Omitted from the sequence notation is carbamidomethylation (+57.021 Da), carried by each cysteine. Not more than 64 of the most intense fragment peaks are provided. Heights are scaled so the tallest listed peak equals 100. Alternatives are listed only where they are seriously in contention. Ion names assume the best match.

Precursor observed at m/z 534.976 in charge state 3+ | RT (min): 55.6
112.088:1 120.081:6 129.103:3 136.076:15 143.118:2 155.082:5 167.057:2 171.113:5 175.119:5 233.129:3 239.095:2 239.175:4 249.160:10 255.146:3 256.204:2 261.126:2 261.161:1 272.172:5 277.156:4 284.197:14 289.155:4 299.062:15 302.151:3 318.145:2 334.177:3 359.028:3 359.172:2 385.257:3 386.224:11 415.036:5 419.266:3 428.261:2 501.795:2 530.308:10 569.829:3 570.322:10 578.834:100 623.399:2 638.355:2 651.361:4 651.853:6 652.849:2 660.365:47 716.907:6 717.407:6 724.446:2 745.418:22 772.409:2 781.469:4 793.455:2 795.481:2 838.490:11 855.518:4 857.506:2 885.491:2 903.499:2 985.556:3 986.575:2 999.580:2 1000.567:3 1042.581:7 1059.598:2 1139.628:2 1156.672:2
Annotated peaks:
- immonium R-NH3, 112.088
- immonium F, 120.081
- immonium Y, 136.076
- a(2), 143.118
- int. PG, 155.082
- b(2), 171.113
- y(1), 175.119
- int. YP-CO, 233.129
- int. IY-CO, 249.160
- y(2)-NH3, 255.146
- a(3), 256.204
- int. YP, 261.126
- y(2), 272.172
- int. IY, 277.156
- b(3), 284.197
- int. PGF, 302.151
- int. YPG, 318.145
- int. GIY, 334.177
- int. PGFG, 359.172
- y(3), 385.257
- y(8)^2+, 428.261
- y(9)^2+, 501.795
- y(10)^2+, 530.308
- y(11)-H2O^2+, 569.829
- y(11)-NH3^2+, 570.322
- y(11)^2+, 578.834
- y(5)-NH3, 623.399
- y(12)-H2O^2+, 651.361
- y(12)-NH3^2+, 651.853
- y(12)^2+, 660.365
- y(13)^2+, 716.907
- y(13)^2+ iso1, 717.407
- y(6)-NH3, 724.446
- y(14)^2+, 745.418
- y(7)-NH3, 781.469
- y(8)-NH3, 838.490
- y(8), 855.518
- y(9)-NH3, 985.556
- y(10)-NH3, 1042.581
- y(10), 1059.598
- y(11)-NH3, 1139.628
Peptide: LGIYPGFGGTVRLPR (99%)
PTMs: none | Bond coverage: 10 of 14 | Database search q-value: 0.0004 | Neutral mass: 1601.906 Da | Order taken from the database: G8-R12

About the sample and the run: Digested with trypsin. Fragmentation by HCD; spectra measured on Q Exactive HF.